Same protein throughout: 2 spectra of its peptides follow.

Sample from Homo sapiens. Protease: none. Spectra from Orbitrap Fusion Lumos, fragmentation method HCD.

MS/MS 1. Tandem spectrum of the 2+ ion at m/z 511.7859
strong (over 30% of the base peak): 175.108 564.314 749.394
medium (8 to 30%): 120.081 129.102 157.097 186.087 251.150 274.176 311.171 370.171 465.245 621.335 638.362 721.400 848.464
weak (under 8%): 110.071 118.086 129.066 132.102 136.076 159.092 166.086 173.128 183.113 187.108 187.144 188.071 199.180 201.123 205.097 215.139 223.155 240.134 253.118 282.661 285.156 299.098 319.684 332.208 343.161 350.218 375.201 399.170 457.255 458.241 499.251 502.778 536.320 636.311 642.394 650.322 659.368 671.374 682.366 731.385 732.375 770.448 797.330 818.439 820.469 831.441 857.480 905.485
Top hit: HLVDVGQVGV
Match probability: 99%
What each peak is:
749.394 b7
564.314 b5
175.108 y2
621.335 b6
848.464 b8
311.171 b6++
465.245 b4
274.176 y3
251.150 b2
157.097 y2-H2O
721.400 a7
186.087 internal-GQ
118.086 y1
905.485 b9
110.071 imm(H)
350.218 b3
820.469 a8
536.320 a5
223.155 a2
375.201 b7++
731.385 b7-H2O
332.208 b3-H2O
282.661 b5++
502.778 precursor-H2O++
285.156 internal-VGQ
831.441 b8-NH3

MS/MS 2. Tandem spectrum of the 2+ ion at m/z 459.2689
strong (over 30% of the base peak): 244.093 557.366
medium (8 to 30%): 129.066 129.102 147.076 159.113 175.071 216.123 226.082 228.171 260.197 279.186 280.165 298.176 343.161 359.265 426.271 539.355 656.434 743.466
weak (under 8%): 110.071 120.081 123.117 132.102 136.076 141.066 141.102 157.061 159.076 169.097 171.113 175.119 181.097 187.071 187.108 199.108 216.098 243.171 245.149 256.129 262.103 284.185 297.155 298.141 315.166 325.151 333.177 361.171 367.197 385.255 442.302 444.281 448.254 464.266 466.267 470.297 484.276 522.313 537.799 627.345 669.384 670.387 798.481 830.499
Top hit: SSSVPTVKL
Match probability: 99%
What each peak is:
557.366 y5
244.093 b3-H2O
260.197 y2
743.466 y7
147.076 a2
279.186 y5++
175.071 b2
426.271 internal-PTVK
280.165 internal-VPT-H2O
343.161 b4-H2O
228.171 internal-VK
298.176 internal-VPT
539.355 y5-H2O
159.113 internal-SV-CO
359.265 y3
656.434 y6
181.097 internal-PT-H2O
262.103 b3
199.108 internal-PT
157.061 b2-H2O
333.177 a4
830.499 y8
187.108 internal-SV
132.102 y1
169.097 internal-SV-H2O
243.171 y2-NH3
442.302 y4-H2O
361.171 b4
171.113 internal-PT-CO

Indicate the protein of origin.
Methylmalonate-semialdehyde/malonate-semialdehyde dehydrogenase [acylating], mitochondrial (ALDH6A1, Q02252).

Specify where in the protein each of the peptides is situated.
SSSVPTVKL (34-42), HLVDVGQVGV (462-471).

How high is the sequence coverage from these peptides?
4%, that is 19 of 535 residues.